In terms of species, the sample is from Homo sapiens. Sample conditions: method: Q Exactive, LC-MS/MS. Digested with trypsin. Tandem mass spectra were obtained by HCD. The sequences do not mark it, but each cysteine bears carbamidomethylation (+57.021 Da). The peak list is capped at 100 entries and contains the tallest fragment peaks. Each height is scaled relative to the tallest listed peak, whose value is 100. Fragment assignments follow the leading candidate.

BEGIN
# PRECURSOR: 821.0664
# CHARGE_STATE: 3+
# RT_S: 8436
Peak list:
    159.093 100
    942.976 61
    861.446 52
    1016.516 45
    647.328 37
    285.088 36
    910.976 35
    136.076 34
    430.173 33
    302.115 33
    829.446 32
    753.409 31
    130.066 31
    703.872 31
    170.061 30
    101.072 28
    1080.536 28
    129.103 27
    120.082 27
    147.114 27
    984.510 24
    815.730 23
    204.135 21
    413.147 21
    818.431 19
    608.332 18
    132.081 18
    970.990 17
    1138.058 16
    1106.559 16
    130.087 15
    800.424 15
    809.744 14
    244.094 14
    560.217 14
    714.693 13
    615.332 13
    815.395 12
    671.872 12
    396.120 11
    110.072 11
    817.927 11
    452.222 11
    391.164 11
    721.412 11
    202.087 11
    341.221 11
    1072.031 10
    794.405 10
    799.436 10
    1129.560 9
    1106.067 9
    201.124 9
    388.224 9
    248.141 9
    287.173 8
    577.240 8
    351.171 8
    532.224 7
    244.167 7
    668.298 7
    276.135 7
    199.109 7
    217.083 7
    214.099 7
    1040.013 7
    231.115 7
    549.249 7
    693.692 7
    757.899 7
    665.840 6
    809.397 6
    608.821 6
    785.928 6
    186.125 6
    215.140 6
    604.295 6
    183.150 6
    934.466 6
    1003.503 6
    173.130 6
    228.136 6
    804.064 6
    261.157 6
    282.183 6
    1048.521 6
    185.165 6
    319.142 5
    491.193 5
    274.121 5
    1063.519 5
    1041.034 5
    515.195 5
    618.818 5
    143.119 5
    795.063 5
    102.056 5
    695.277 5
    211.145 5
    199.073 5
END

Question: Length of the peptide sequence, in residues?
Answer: It has 21 residues.

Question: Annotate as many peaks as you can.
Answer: 101.072: immonium Q, 102.056: immonium E, 120.082: immonium F, 129.103: y1-18, 130.087: y1-17, 136.076: immonium Y, 147.114: y1, 159.093: immonium W, 173.130: LS-28 internal, 186.125: y2-18, 199.073: SE-18 internal, 199.109: PT internal, 201.124: LS internal, 204.135: y2, 215.140: TL internal, 217.083: SE internal, 244.094: DQ internal, 248.141: QF-28 internal, 274.121: a2, 276.135: QF internal, 287.173: y3-64, 302.115: b2, 351.171: y3, 388.224: y4-64, 391.164: DQF internal, 413.147: b3-17, 430.173: b3, 452.222: y4, 549.249: a4, 560.217: b4-17, 577.240: b4, 604.295: y6-64, 615.332: y12-64^2+, 618.818: y11^2+, 647.328: y12^2+, 668.298: y6, 671.872: y13-64^2+, 703.872: y13^2+, 721.412: y14-64^2+, 753.409: y14^2+, 785.928: y15-64^2+, 815.395: precursor-17^3+, 815.730: precursor-17^3+ iso1, 817.927: y15^2+, 818.431: y8-64, 829.446: y16-64^2+, 861.446: y16^2+, 910.976: y17-64^2+, 934.466: y17-17^2+, 942.976: y17^2+, 984.510: y18-64^2+, 1016.516: y18^2+, 1063.519: y10-17, 1072.031: y19-17^2+, 1080.536: y10, 1138.058: y20^2+

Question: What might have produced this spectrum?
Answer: WDQFYSEVLGRPTTLSETM(ox)GK - high

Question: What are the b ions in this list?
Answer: b2, b3 and b4.

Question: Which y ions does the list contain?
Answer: y1, y2, y3, y4, y6, y10, y11, y12, y13, y14, y15, y16, y17, y18 and y20.

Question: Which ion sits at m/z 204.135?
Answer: The m/z 204.135 peak is y2, meaning the last 2 residues (GK), charge 1+.

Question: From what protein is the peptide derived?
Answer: UDP-glucuronosyltransferase 2B7 (UGT2B7, P16662), residues 232 to 252.